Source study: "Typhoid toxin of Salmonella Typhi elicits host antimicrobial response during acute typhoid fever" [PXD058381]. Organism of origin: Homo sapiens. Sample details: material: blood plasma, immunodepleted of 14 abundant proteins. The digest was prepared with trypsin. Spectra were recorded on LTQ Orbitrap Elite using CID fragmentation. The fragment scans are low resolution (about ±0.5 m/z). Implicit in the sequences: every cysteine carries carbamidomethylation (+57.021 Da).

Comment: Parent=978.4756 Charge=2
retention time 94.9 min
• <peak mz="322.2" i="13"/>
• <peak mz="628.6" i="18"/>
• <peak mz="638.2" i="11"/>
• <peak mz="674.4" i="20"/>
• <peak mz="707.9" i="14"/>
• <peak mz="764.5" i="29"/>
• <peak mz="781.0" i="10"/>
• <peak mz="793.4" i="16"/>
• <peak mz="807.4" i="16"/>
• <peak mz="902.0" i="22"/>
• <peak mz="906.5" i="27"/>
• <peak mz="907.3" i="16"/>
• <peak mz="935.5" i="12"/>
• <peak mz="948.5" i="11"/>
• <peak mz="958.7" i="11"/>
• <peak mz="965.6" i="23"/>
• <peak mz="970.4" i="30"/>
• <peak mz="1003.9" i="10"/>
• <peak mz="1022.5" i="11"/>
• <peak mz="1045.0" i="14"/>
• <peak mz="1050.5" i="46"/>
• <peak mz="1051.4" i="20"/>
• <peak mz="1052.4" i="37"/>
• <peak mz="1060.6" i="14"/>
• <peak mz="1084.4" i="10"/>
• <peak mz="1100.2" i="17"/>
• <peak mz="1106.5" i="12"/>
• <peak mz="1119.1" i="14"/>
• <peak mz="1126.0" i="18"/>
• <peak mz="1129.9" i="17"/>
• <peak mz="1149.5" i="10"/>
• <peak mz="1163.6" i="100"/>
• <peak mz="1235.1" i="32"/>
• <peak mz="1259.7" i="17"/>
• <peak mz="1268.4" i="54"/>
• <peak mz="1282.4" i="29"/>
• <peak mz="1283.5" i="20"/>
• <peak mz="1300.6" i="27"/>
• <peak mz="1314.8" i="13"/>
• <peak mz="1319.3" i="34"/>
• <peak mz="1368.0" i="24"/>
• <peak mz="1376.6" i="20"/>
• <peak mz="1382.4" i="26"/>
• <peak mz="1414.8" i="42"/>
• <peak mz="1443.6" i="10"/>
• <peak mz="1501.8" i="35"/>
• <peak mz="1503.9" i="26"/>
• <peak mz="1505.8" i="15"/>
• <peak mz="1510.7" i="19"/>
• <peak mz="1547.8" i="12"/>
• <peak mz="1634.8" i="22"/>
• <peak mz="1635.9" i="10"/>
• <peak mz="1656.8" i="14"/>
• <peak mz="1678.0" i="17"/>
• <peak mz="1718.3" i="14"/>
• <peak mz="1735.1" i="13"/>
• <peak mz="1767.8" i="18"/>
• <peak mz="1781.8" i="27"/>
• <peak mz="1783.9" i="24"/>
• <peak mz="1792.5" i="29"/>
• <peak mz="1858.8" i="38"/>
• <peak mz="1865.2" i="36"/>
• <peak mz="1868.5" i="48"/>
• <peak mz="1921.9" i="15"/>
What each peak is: y(2) +FR (322.2) | y(6) (807.4) | y(7) +Q (935.5) | y(8) +D (1050.5) | y(9) +L (1163.6) | y(10) +H (1300.6) | y(12) +GG (1414.8) | y(12)(2+) (707.9) | y(13)(2+) +L (764.5) | y(14) +E (1656.8) | b(8) (793.4) | b(9) +L (906.5) | b(11) +DQ (1149.5) | b(13) +QV (1376.6) | b(14) +E (1505.8) | b(15) +E (1634.8) | b(16) +F (1781.8) | b(7)-H2O (638.2) | b(12)-H2O (1259.7) | y(8) 13C (1051.4) | b(15) 13C (1635.9)
Candidates:
* (+27.99)-SLAELGGHLDQQVEEFR [medium]
* S(+27.99)LAELGGHLDQQVEEFR [very low]
Protein match: Apolipoprotein A-IV (APOA4, P06727) | Species: Homo sapiens | Observed mass: 1954.937 Da